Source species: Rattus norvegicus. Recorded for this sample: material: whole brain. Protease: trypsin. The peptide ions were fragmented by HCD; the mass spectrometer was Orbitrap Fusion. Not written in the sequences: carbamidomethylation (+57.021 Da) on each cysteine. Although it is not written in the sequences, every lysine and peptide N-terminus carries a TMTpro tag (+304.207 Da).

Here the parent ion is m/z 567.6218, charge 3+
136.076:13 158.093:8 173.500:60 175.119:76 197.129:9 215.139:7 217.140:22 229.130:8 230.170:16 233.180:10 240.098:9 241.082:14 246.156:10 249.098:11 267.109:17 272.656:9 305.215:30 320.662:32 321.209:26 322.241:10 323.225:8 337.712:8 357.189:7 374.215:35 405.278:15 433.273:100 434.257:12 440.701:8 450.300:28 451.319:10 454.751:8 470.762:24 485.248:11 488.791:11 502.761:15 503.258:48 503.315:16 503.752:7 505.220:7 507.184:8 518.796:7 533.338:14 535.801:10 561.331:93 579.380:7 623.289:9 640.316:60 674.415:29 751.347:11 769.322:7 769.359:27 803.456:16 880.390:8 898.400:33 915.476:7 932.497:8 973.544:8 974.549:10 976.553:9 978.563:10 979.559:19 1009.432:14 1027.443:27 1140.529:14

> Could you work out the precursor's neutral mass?
1699.844 Da; that is (m/z − 1.00728) times 3.

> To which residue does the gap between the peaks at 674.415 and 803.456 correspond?
Gap 129.041: glutamate (E), residue mass 129.043.

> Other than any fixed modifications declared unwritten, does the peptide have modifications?
No, none to report.

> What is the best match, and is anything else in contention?
QQLEEEHEQAR
Chance of being right: 0.99

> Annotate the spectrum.
158.093 (y1-NH3) | 175.119 (y1) | 229.130 (y2-NH3) | 246.156 (y2) | 249.098 (internal EH-H2O) | 267.109 (internal EH) | 305.215 (whole tag) | 320.662 (y5++) | 357.189 (y3-NH3) | 374.215 (y3) | 405.278 (a1) | 433.273 (b1) | 440.701 (y7-H2O++) | 485.248 (y4-H2O) | 503.258 (y4) | 505.220 (y8-H2O++) | 533.338 (a2) | 561.331 (b2) | 623.289 (y5-NH3) | 640.316 (y5) | 674.415 (b3) | 751.347 (y6-H2O) | 769.359 (y6) | 803.456 (b4) | 880.390 (y7-H2O) | 898.400 (y7) | 915.476 (b5-NH3) | 932.497 (b5) | 1009.432 (y8-H2O) | 1027.443 (y8) | 1140.529 (y9)

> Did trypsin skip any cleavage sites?
No missed sites.

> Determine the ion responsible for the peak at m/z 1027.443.
It is y8 at m/z 1027.443: the last 8 residues (EEEHEQAR), charge 1+.

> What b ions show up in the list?
b1, b2, b3, b4 and b5.